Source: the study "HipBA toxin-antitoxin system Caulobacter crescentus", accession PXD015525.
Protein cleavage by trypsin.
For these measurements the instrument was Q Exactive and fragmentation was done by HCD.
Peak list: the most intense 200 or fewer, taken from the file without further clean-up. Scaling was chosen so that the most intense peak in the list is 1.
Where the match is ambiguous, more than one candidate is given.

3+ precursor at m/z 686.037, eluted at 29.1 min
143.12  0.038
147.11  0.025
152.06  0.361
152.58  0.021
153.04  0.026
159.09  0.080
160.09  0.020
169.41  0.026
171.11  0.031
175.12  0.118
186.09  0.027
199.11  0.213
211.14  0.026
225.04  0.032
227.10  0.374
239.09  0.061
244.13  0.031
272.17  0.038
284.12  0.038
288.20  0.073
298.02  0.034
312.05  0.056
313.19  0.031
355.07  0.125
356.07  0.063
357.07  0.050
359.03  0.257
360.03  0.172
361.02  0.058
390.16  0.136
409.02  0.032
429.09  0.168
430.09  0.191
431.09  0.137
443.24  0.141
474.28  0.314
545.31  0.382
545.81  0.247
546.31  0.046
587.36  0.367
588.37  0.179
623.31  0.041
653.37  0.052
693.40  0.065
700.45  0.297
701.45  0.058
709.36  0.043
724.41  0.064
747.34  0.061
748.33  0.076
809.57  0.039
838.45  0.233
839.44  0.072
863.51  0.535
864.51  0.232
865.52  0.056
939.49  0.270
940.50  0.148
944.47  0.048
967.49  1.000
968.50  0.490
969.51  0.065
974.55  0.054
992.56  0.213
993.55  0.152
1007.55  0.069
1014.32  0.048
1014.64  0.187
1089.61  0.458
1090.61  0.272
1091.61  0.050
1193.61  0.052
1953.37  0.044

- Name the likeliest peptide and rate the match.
  AGGTRPLAGGEPEYLLWIR (prob. 99%)

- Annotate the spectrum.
  967.49 b11+, 863.51 y6+, 968.50 b11+ isotope, 1089.61 y8+, 545.31 y8++, 227.10 internal-EP, 587.36 y4+, 474.28 y3+, 700.45 y5+, 1090.61 y8+ isotope, 939.49 a11+, 545.81 y8++ isotope, 838.45 b10+, 864.51 y6+ isotope, 992.56 y7+, 199.11 internal-EP-CO, 588.37 y4+ isotope, 940.50 a11+ isotope, 443.24 b5+, 390.16 internal-PEY, 175.12 y1+, 159.09 immonium W, 288.20 y2+, 969.51 b11+ 2nd isotope, 724.41 b8+, 701.45 y5+ isotope, 865.52 y6+ 2nd isotope, 974.55 y7-H2O+, 653.37 b7+, 1091.61 y8+ 2nd isotope, 546.31 y8++ 2nd isotope, 284.12 internal-GEP, 186.09 b3+, 211.14 internal-PL, 160.09 immonium W isotope

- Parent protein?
  Acyl-CoA thioesterase II (CCNA_02557, A0A0H3CCF3), residues 151 to 169.

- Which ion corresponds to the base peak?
  The ion observed at m/z 967.49 is b11+. It represents the first 11 residues (AGGTRPLAGGE), charge 1+.

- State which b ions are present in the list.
  b3, b5, b7, b8, b10 and b11.

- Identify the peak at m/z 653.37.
  That's b7+ at m/z 653.37, in other words the first 7 residues (AGGTRPL), charge 1+.